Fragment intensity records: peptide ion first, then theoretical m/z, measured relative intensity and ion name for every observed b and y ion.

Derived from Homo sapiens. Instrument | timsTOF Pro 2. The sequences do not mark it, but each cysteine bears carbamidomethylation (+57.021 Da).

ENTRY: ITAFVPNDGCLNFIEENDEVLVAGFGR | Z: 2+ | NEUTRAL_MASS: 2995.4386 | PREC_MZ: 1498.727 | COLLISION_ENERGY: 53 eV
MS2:
(1691.81,217) "b15"
(1434.69,283) "y13"
(1302.61,565) "b12"
(947.53,239) "y9"
(858.44,217) "b8"
(719.42,652) "y7"
(606.34,652) "y6"
(532.31,283) "b5"
(507.27,239) "y5"
(436.23,1000) "y4"
(433.24,239) "b4"

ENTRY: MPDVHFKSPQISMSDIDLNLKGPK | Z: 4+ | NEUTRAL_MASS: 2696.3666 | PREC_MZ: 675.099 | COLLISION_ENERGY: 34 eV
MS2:
(1199.66,603) "y11"
(1167.56,147) "b10"
(1112.63,397) "y10"
(997.60,309) "y9"
(964.95,662) "b17++"
(942.45,309) "b8"
(884.52,824) "y8"
(878.47,323) "y16++"
(850.89,662) "b15++"
(769.49,750) "y7"
(727.32,353) "b6"
(709.37,323) "y13++"
(684.34,515) "b12++"
(665.86,647) "y12++"
(656.41,368) "y6"
(640.83,588) "b11++"
(600.34,177) "y11++"
(584.28,721) "b10++"
(580.25,147) "b5"
(556.82,647) "y10++"
(542.37,1000) "y5"
(499.31,824) "y9++"
(443.20,368) "b4"
(429.28,941) "y4"
(344.13,191) "b3"
(301.19,323) "y3"

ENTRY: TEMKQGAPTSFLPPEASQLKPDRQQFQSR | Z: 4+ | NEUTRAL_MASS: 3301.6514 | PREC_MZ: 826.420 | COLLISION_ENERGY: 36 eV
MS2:
(1291.64,172) "b12"
(1178.55,172) "b11"
(1161.58,379) "y9"
(1136.60,241) "y19++"
(1063.06,362) "y18++"
(1031.48,500) "b10"
(1007.50,983) "b19++"
(1006.52,1000) "y17++"
(957.99,431) "y16++"
(944.45,224) "b9"
(809.43,190) "y13++"
(746.35,224) "b7"
(646.32,552) "b12++"
(589.78,431) "b11++"
(516.24,828) "b10++"
(490.23,190) "b4"
(472.73,776) "b9++"
(362.14,190) "b3"

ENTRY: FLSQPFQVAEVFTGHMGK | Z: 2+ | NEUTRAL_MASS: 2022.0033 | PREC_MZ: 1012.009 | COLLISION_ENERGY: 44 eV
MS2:
(1551.78,288) "b14"
(1547.77,76) "y14"
(1450.71,348) "y13"
(1303.65,76) "y12"
(1175.59,295) "y11"
(1076.52,333) "y10"
(1018.54,235) "b9"
(1005.48,250) "y9"
(947.50,295) "b8"
(848.43,167) "b7"
(777.37,356) "y7"
(630.30,189) "y6"
(529.26,1000) "y5"
(476.25,326) "b4"
(472.23,394) "y4"
(348.19,341) "b3"
(335.17,212) "y3"
(261.16,470) "b2"
(204.13,386) "y2"

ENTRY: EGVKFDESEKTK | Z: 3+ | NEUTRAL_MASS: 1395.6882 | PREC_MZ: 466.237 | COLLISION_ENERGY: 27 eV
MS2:
(1111.56,360) "y9"
(983.47,116) "y8"
(836.40,256) "y7"
(721.37,896) "y6"
(676.33,244) "b6"
(634.33,465) "y11++"
(625.80,791) "b11++"
(592.33,918) "y5"
(575.27,337) "b10++"
(556.29,698) "y9++"
(505.30,500) "y4"
(492.24,1000) "y8++"
(376.26,267) "y3"
(296.67,779) "y5++"

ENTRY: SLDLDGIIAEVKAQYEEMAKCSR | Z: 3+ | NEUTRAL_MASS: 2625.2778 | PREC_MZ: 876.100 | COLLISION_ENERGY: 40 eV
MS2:
(1372.60,438) "y11"
(1325.73,822) "b13"
(1213.59,521) "y21++"
(1173.50,918) "y9"
(1156.07,493) "y20++"
(1099.53,630) "y19++"
(1042.02,685) "y18++"
(1013.51,356) "y17++"
(1010.44,658) "y8"
(956.97,671) "y16++"
(900.42,329) "y15++"
(898.49,411) "b9"
(881.40,466) "y7"
(873.45,521) "b16++"
(864.91,151) "y14++"
(827.45,151) "b8"
(800.38,699) "y13++"
(752.35,493) "y6"
(750.85,849) "y12++"
(714.37,575) "b7"
(686.80,479) "y11++"
(621.31,151) "y5"
(601.28,767) "b6"
(550.28,658) "y4"
(544.26,1000) "b5"
(505.72,891) "y8++"
(441.20,288) "y7++"
(429.23,521) "b4"
(422.18,151) "y3"
(316.15,835) "b3"

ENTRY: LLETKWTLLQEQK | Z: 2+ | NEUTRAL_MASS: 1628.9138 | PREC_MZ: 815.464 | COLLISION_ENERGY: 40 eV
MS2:
(1403.75,110) "y11"
(1355.76,260) "b11"
(1274.71,430) "y10"
(1173.66,1000) "y9"
(1098.66,220) "b9"
(1045.57,610) "y8"
(985.57,480) "b8"
(872.49,510) "b7"
(859.49,470) "y7"
(771.44,110) "b6"
(758.44,230) "y6"
(645.36,370) "y5"
(585.36,200) "b5"
(532.27,630) "y4"
(457.27,240) "b4"
(404.21,560) "y3"
(356.22,500) "b3"
(275.17,810) "y2"
(227.18,540) "b2"

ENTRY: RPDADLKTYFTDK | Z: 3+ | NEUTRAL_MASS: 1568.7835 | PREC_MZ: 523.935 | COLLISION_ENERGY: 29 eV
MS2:
(1060.54,97) "b9"
(902.46,257) "y7"
(796.43,319) "b7"
(774.37,531) "y6"
(712.35,310) "b12++"
(707.35,195) "y12++"
(673.32,230) "y5"
(668.34,345) "b6"
(604.31,115) "b10++"
(601.31,310) "y10++"
(555.25,1000) "b5"
(530.77,496) "b9++"
(510.26,407) "y4"
(508.28,283) "y8++"
(451.73,487) "y7++"
(449.24,89) "b8++"
(369.19,106) "b3"
(363.19,602) "y3"
(262.14,248) "y2"
(254.16,292) "b2"

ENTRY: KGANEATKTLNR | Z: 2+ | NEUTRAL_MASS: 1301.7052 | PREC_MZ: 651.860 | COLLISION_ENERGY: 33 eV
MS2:
(1174.62,245) "y11"
(1128.60,337) "b11"
(1117.60,408) "y10"
(1046.56,541) "y9"
(932.52,551) "y8"
(803.47,357) "y7"
(800.43,214) "b8"
(732.44,367) "y6"
(672.33,316) "b7"
(631.39,1000) "y5"
(571.28,847) "b6"
(503.29,857) "y4"
(500.25,428) "b5"
(402.25,582) "y3"
(371.20,112) "b4"
(257.16,204) "b3"